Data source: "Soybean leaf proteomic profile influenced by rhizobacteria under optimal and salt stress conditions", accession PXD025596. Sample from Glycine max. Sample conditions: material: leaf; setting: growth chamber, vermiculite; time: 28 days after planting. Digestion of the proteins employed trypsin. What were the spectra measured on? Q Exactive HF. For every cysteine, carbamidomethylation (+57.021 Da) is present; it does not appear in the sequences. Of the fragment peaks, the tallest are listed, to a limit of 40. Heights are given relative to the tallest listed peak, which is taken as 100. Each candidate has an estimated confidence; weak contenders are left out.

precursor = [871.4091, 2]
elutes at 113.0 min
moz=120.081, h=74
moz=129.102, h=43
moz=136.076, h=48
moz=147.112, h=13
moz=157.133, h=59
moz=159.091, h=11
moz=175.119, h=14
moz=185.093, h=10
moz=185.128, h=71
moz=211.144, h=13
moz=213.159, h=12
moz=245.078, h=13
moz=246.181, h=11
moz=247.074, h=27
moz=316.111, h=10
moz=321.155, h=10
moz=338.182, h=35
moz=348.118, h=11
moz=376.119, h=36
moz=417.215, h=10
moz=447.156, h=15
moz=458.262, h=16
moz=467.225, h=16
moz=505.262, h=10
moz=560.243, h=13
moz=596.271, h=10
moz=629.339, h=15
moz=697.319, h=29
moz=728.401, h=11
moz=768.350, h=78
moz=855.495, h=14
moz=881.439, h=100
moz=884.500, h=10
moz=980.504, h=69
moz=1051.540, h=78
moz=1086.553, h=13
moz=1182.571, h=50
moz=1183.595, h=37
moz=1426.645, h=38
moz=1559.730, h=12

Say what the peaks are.
imm. Y: 136.076
a2: 157.133
y1: 175.119
b2: 185.128
internal VI: 213.159
internal DE: 245.078
internal MD: 247.074
y2-17: 321.155
y2: 338.182
internal MDE: 376.119
internal DEMA: 447.156
y3: 467.225
b5: 560.243
y4: 596.271
y5: 697.319
y6: 768.350
y7: 881.439
y8: 980.504
y9: 1051.540
y10: 1182.571
y12: 1426.645

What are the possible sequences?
{"ALMDEMAVIATEEYR": 0.99}

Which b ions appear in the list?
b2 and b5.

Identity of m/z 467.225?
m/z 467.225 is due to y3, that is, the last 3 residues (EYR), charge 1+.

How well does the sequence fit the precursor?
The m/z should be 871.4104 in theory, so the error is -1.5 ppm.